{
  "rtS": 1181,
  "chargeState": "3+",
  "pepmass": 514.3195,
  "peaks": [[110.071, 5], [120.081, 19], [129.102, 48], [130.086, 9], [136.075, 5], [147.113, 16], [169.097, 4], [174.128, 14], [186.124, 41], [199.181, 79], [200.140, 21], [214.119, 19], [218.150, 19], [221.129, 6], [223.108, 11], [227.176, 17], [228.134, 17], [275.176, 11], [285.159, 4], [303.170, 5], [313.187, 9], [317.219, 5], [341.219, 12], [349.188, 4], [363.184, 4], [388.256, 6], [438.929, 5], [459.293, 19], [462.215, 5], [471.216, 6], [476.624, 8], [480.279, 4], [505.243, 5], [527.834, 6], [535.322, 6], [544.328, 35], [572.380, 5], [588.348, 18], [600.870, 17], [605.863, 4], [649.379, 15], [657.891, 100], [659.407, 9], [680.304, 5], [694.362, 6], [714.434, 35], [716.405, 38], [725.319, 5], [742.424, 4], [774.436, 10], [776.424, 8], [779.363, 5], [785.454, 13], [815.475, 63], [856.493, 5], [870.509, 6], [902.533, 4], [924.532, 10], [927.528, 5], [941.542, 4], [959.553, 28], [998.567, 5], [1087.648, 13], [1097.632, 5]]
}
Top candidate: LINIKGKDSIAAVAK
Confidence in the match: 99%
Calculated monoisotopic mass: 1539.9348 Da
Error: +1.2 ppm
Matched intensity: 64%
Backbone bonds with an ion: 14 of 14
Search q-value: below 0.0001
Protein: DNA gyrase subunit A (gyrA, F0RHG5)
Residues: 794-808
Order taken from the database: none
Peak identities: {"147.113": "y1", "218.150": "y2", "317.219": "y3", "388.256": "y4", "459.293": "y5", "572.380": "y6", "659.407": "y7", "774.436": "y8", "902.533": "y9", "959.553": "y10", "480.279": "y10++", "1087.648": "y11", "544.328": "y11++", "600.870": "y12++", "657.891": "y13++", "438.929": "y13+++", "714.434": "y14++", "476.624": "y14+++", "227.176": "b2", "341.219": "b3", "129.102": "y1-H2O", "130.086": "y1-NH3", "200.140": "y2-H2O", "941.542": "y10-H2O", "535.322": "y11-H2O++", "649.379": "y13-NH3++", "199.181": "a2", "186.124": "internal KG", "228.134": "internal IN"}
Probable second peptide in the scan: NVVQQVVSR, charge 2, m/z 514.80; its peaks: b2 214.119, b3 313.187, y5 588.348, y6 716.405, y7 815.475

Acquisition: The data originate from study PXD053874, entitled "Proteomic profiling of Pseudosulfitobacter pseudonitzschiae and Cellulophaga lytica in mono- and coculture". Species listed for the study: Cellulophaga lytica and Pseudosulfitobacter pseudonitzschiae. The sample: material: cells from agar colonies; medium: RMAR agar (1.2% agar). Enzymatic digestion was performed using trypsin. Fragmentation: HCD; instrument: Orbitrap Exploris 480.